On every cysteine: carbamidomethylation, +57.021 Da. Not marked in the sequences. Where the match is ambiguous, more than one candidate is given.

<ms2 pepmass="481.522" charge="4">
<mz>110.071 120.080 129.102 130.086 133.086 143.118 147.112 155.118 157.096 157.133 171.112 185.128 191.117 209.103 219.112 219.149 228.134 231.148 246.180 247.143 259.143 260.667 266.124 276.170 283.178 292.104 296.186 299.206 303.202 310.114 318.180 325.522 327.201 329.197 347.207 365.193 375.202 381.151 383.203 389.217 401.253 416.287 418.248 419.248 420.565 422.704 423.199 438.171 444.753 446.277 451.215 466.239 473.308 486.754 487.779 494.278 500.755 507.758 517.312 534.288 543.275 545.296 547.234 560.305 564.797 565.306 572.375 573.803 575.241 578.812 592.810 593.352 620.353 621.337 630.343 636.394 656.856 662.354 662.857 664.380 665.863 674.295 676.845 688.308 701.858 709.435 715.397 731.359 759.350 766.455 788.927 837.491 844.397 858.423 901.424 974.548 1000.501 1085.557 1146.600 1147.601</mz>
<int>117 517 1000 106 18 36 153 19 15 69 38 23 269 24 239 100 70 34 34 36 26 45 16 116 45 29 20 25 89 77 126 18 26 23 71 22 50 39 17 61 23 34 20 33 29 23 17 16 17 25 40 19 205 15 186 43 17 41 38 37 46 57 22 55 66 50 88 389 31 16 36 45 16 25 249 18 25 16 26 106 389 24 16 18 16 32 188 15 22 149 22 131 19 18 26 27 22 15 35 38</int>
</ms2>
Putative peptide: FKAFVAIGDHAGHVGLGVK - 0.99
Elemental formula: C90H139N25O22
Calculated mass: 1922.0527 Da
Intensity explained: 84%
Stretches of unproven order: none
Explained peaks:
110.071	Imm-H
120.080	Imm-F
129.102	y1-H2O
130.086	y1-NH3
143.118	int(VA-CO)
147.112	y1
157.096	int(VG)
157.133	int(AI-CO)
171.112	int(VA)
185.128	int(AI)
191.117	int(AF-CO)
209.103	int(HA)
219.112	int(AF)
219.149	int(FV-CO)
228.134	int(GLG)
246.180	y2
247.143	int(FV)
259.143	b2-NH3
266.124	int(HAG)
276.170	b2
303.202	y3
310.114	int(GDH)
318.180	int(AFV)
325.522	y10+++
327.201	int(VGLG)
329.197	b3-H2O
347.207	b3
365.193	int(AGHV)
381.151	int(GDHA)
389.217	int(AFVA)
416.287	y4
419.248	y9++
420.565	y13+++
423.199	int(IGDH)
444.753	y18++++
446.277	int(KAFV)
473.308	y5
487.779	y10++
494.278	b4
545.296	y11++
564.797	y12-H2O++
572.375	y6
573.803	y12++
621.337	y13-H2O++
630.343	y13++
656.856	y14-H2O++
664.380	b6
665.863	y14++
709.435	y7
715.397	y15++
766.455	y8
788.927	y16++
837.491	y9
974.548	y10
1146.600	y12
1147.601	y12 13C

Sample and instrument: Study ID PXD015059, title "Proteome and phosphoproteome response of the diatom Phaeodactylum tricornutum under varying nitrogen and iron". The diatom Phaeodactylum tricornutum was grown under varying iron levels over a diel cycle, or under short-term nitrogen changes with different nitrogen sources. The proteome and phosphoproteome were profiled with iTRAQ labelling to find phosphorylation changes tied to nutrient status. Sample details: organism: Phaeodactylum tricornutum; material: cells. Protein cleavage by trypsin. Analysis was carried out on LTQ Orbitrap Velos.